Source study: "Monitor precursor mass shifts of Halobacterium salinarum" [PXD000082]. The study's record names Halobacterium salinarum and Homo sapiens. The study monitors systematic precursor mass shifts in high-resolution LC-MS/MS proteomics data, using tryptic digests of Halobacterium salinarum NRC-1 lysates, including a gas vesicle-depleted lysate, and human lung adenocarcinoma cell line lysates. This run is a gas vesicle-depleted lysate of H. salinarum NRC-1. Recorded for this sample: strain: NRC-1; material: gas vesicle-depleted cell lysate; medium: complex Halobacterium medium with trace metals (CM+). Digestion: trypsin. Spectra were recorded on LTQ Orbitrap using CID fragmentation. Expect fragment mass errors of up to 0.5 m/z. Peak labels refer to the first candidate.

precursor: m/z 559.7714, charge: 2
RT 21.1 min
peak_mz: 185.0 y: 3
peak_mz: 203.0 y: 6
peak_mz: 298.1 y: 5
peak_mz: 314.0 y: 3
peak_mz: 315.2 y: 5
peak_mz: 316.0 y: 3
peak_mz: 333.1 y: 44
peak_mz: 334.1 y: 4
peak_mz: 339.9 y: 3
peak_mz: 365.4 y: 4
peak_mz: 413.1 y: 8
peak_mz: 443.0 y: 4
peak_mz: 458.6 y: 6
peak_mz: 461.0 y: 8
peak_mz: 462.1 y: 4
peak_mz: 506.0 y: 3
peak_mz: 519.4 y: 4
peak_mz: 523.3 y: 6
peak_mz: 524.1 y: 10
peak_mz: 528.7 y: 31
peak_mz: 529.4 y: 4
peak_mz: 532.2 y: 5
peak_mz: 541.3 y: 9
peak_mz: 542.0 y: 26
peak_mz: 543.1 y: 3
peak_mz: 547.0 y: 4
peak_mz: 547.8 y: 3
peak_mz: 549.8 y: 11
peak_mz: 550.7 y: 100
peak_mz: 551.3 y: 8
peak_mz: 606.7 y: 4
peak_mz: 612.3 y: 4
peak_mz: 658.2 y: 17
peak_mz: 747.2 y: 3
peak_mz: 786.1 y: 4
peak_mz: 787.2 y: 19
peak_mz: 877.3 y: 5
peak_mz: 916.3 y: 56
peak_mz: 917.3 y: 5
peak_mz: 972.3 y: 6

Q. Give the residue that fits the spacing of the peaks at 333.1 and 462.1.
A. Delta = 129.0; match: glutamate (E) (residue mass 129.0).

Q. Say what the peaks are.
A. 333.1 is y2, 462.1 is y3, 658.2 is y5, 787.2 is y6, 916.3 is y7, 458.6 is y7^2+, 203.0 is b2, 461.0 is b4, 786.1 is b7, 972.3 is b8, 541.3 is y4-18, 185.0 is b2-18, 314.0 is b3-18, 443.0 is b4-18, 532.2 is a5, 542.0 is b5-18 or y4-17, 550.7 is precursor-18^2+, 917.3 is y7 13C

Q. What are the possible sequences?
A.
#1 TTEEVPEWK (firm)

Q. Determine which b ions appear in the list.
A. b2, b4, b7 and b8.

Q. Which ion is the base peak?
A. You are looking at precursor-18^2+ at m/z 550.7, which corresponds to the whole peptide after loss of water.

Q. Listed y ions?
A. y2, y3, y5, y6 and y7.